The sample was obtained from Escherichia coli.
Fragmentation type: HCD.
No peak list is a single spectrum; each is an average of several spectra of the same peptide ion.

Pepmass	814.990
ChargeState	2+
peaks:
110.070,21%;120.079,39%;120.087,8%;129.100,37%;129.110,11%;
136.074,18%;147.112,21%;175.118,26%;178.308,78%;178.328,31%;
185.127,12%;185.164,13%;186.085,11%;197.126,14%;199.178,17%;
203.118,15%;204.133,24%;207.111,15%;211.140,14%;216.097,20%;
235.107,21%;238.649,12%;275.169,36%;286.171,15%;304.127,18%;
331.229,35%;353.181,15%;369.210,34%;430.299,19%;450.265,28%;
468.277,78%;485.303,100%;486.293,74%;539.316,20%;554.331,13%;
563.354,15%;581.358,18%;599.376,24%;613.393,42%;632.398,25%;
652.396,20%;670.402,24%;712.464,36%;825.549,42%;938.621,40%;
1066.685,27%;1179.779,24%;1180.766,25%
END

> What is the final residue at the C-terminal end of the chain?
It is lysine (K).

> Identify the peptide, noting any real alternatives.
FSSQLQLLVKPIAGK
Match probability: 99%

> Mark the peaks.
147.112 [y1+]; 204.133 [y2+]; 275.169 [y3+]; 485.303 [y5+]; 613.393 [y6+]; 712.464 [y7+]; 825.549 [y8+]; 938.621 [y9+]; 1066.685 [y10+]; 1179.779 [y11+]; 235.107 [b2+]; 129.100 [y1-H2O+]; 468.277 [y5-NH3+]; 304.127 [b3-H2O+]; 207.111 [a2+]; 185.127 [int IA]; 211.140 [int PI]; 216.097 [int SQ]; 120.079 [imm F]; 1180.766 [y11+ M+1]

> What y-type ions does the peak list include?
y1, y2, y3, y5, y6, y7, y8, y9, y10 and y11.

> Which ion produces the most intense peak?
m/z 485.303 represents y5+, namely the last 5 residues (PIAGK), charge 1+.